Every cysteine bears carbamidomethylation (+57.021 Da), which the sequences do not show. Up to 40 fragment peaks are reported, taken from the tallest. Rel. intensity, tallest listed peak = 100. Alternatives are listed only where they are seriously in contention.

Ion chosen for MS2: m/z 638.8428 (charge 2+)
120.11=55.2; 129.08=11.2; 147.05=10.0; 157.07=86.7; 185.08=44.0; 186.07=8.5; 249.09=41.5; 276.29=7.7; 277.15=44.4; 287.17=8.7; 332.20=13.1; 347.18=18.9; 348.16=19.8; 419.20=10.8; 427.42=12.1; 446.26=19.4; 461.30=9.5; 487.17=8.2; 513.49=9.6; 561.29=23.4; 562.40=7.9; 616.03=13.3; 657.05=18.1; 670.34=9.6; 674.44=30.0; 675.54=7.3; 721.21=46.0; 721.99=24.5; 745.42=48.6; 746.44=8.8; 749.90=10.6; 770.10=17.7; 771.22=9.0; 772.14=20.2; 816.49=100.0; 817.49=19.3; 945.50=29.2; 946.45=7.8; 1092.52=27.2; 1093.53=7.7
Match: AIFEAALDVAEK - very high, 99%
Mods: none; Elemental formula: C58H93N13O19; Monoisotopic mass: 1275.6711 Da; Precursor error: -0.0 ppm; Bond coverage: 10 of 11; Precursor neutral mass: 1275.671 Da
Peak assignments:
120.11=55.2 imm F; 129.08=11.2 y1-H2O; 147.05=10.0 y1; 157.07=86.7 a2; 185.08=44.0 b2; 186.07=8.5 n/a; 249.09=41.5 n/a; 276.29=7.7 y2; 277.15=44.4 n/a; 287.17=8.7 n/a; 332.20=13.1 b3; 347.18=18.9 y3; 348.16=19.8 n/a; 419.20=10.8 n/a; 427.42=12.1 n/a; 446.26=19.4 y4; 461.30=9.5 b4; 487.17=8.2 n/a; 513.49=9.6 n/a; 561.29=23.4 y5; 562.40=7.9 y5 13C; 616.03=13.3 n/a; 657.05=18.1 n/a; 670.34=9.6 n/a; 674.44=30.0 y6; 675.54=7.3 y6 13C; 721.21=46.0 n/a; 721.99=24.5 n/a; 745.42=48.6 y7; 746.44=8.8 y7 13C; 749.90=10.6 n/a; 770.10=17.7 n/a; 771.22=9.0 n/a; 772.14=20.2 n/a; 816.49=100.0 y8; 817.49=19.3 y8 13C; 945.50=29.2 y9; 946.45=7.8 y9 13C; 1092.52=27.2 y10; 1093.53=7.7 y10 13C

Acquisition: The study covers Rhizobium sp. Leaf68 and Sphingomonas sp. Leaf257. The proteins had been digested by trypsin. Recorded with HCD fragmentation (instrument: Orbitrap Fusion). MS2 resolution: low (0.5 m/z tolerance).